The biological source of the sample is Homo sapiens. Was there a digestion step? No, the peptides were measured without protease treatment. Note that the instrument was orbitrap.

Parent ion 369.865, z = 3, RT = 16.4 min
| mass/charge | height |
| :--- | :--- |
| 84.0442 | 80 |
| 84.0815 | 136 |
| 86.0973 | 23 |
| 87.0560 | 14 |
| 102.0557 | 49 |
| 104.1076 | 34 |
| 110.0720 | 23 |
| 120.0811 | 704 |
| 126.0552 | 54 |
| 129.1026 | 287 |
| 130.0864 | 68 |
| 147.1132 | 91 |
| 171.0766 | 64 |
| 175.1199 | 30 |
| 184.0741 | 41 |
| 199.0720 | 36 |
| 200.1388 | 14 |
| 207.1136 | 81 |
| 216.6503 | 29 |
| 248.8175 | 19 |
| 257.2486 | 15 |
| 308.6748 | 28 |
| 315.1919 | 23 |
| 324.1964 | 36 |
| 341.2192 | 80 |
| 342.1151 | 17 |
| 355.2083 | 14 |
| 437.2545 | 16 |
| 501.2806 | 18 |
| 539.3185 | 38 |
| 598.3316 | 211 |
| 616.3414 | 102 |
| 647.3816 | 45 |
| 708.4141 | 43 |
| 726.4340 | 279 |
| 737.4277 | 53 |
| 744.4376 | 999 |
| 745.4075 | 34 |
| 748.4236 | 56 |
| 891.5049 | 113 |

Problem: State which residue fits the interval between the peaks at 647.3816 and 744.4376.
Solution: Taking the difference yields 97.0560, in agreement with proline (P), residue mass 97.0528.

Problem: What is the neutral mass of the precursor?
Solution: 1106.573 Da, calculated as (m/z − 1.00728) × 3.

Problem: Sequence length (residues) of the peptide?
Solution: Its length is 9 residues.

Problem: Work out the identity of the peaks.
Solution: 147.11: y1 +K | 647.38: y5 | 324.20: y5^2 | 744.44: y6 +P | 248.82: y6^3 | 891.50: y7 +F | 129.10: y1-H2O | 130.09: y1-NH3 | 315.19: y5-H2O^2 | 726.43: y6-H2O | 437.25: y7-H2O^2 | 199.07: b2-H2O | 102.06: a1 | 501.28: int ERSK | 598.33: int PERSK | 84.04: E-H2O immonium | 84.08: K-NH3 immonium | 120.08: F immonium

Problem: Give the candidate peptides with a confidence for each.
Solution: {"ESFPERSKK": 0.99}